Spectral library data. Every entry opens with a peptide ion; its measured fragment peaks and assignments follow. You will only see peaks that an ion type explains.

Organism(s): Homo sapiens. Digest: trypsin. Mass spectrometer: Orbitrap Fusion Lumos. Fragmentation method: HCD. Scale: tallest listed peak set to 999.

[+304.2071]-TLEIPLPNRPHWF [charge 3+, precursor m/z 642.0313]
110.071(23) Imm-H
120.081(56) Imm-F
159.092(254) Imm-W
183.149(182) internal IP-CO
211.144(45) internal IP
235.119(40) internal PH
305.214(53) tag ion
352.165(25) y2
368.203(72) internal PNR
406.262(93) b1
477.240(113) y7 2+
501.335(22) b2-H2O
519.346(178) b2
586.276(32) y4
602.314(68) internal PNRPH
620.393(84) a3
648.388(999) b3
733.477(59) a4
743.461(275) b4-H2O
761.472(506) b4
786.962(101) b11 2+
788.393(35) internal PNRPHW
856.420(38) y6
936.445(58) y7-NH3
953.471(833) y7
971.608(21) b6
1066.555(94) y8
1146.582(25) y9-NH3
1163.607(415) y9
Reliability: 0.99

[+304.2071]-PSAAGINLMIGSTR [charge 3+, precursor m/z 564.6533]
143.118(63) internal GI-CO
158.092(19) y1-NH3
171.113(13) internal GI
175.119(70) y1
200.139(83) internal IN-CO
228.134(60) internal IN
259.140(27) y2-NH3
276.166(21) y2
285.155(34) internal GIN
305.214(25) tag ion
346.172(14) y3-NH3
356.192(13) internal AGIN
359.174(25) internal NLM
363.198(37) y3
402.210(18) y4-H2O
403.193(37) y4-NH3
420.220(361) y4
461.304(12) a2
471.288(72) b2-H2O
489.299(99) b2
516.277(26) y5-NH3
532.342(48) a3
533.304(452) y5
542.326(40) b3-H2O
560.336(320) b3
603.378(19) a4
631.373(215) b4
646.333(13) y6-H2O
647.318(15) y6-NH3
660.399(13) a5
664.344(481) y6
670.384(15) b5-H2O
688.394(999) b5
773.483(39) a6
777.428(184) y7
801.478(142) b6
873.460(14) y8-H2O
874.444(53) y8-NH3
887.527(14) a7
891.470(320) y8
898.495(13) b7-NH3
915.521(215) b7
1004.554(15) y9
1028.605(32) b8
1044.549(24) y10-NH3
1061.575(41) y10
Reliability: 0.99

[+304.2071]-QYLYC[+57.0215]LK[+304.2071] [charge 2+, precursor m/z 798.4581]
136.075(139) Imm-Y
305.214(453) tag ion
405.278(247) a1
433.273(999) b1
451.320(989) y1
564.403(526) y2
568.342(213) a2
596.336(952) b2
681.425(204) a3
709.420(909) b3
724.434(815) y3
844.488(143) a4
872.483(701) b4
887.497(911) y4
1000.581(416) y5
1004.516(221) a5
1032.513(518) b5
1117.596(99) a6
1145.597(241) b6
1163.642(619) y6
Reliability: 0.99